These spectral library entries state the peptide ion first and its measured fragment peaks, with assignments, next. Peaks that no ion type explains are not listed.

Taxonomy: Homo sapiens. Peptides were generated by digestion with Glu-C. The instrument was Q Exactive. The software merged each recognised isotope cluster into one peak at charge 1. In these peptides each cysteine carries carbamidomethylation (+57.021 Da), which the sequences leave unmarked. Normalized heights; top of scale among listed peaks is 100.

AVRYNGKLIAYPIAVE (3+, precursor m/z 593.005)
130.050;26 <y1-H2O>
136.076;37 <immonium Y>
143.118;19 <a2>
148.060;81 <y1>
171.113;15 <b2>
247.129;30 <y2>
282.181;18 <internal PIA>
327.214;7 <b3>
789.437;7 <b7>
902.521;12 <b8>
1015.603;14 <b9>
1058.647;17 <a10>
1086.643;37 <b10>
1221.710;40 <a11>
1232.682;12 <b11-NH3>
1249.706;100 <b11>
1318.762;19 <a12>
1346.760;9 <b12>
1431.846;16 <a13>
1459.843;17 <b13>
Estimated confidence: very strong, 99%

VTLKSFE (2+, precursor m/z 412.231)
72.081;100 <immonium V>
74.061;3 <immonium T>
84.045;2 <immonium E-H2O>
84.081;9 <immonium K-NH3>
86.097;4 <immonium L/I>
102.056;3 <immonium E>
120.081;2 <immonium F>
130.050;3 <y1-H2O>
148.060;9 <y1>
173.129;21 <a2>
183.113;1 <b2-H2O>
187.144;4 <internal TL-CO>
201.124;9 <b2>
207.113;3 <internal SF-CO>
215.139;1 <internal TL>
235.108;4 <internal SF>
242.187;8 <internal LK>
295.128;2 <y2>
329.218;2 <internal LKS>
343.234;2 <internal TLK>
382.161;1 <y3>
430.266;4 <internal TLKS>
510.256;11 <y4>
623.341;8 <y5>
724.389;4 <y6>
Estimated confidence: very strong, 99%

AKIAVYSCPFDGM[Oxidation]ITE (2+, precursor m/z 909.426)
133.043;9 <immonium C(cam)>
136.075;31 <immonium Y>
148.060;34 <y1>
171.112;7 <internal AV>
185.128;12 <internal IA>
187.144;14 <internal IT-CO>
200.139;34 <b2>
205.064;17 <internal GM[Oxidation]>
215.139;30 <internal IT>
231.097;19 <y2-H2O>
233.131;8 <internal M[Oxidation]I-CO>
248.070;9 <internal SC>
249.107;100 <y2>
261.125;7 <internal M[Oxidation]I>
284.196;15 <internal IAV>
295.212;12 <b3-H2O>
313.222;23 <b3>
318.147;8 <internal GM[Oxidation]I>
320.090;25 <internal DGM[Oxidation]>
360.154;27 <internal PFD>
362.194;11 <y3>
384.260;26 <b4>
393.122;20 <internal YSC-H2O>
411.132;9 <internal YSC>
412.291;23 <internal KIAV>
417.175;12 <internal PFDG>
419.195;7 <internal GM[Oxidation]IT>
455.333;16 <a5>
483.328;46 <b5>
520.184;11 <internal CPFD>
564.210;32 <internal PFDGM[Oxidation]>
618.396;8 <a6>
646.391;29 <b6>
677.295;27 <internal PFDGM[Oxidation]I>
733.422;12 <b7>
861.398;17 <y8-CH4SO>
875.440;10 <b8-H2O>
893.454;29 <b8>
907.378;6 <y8-H2O>
925.393;42 <y8>
1137.570;7 <b10>
1252.601;16 <b11>
1281.627;9 <a12>
1309.622;30 <b12>
1392.660;17 <b13-CH4SO>
1456.655;28 <b13>
Estimated confidence: very strong, 99%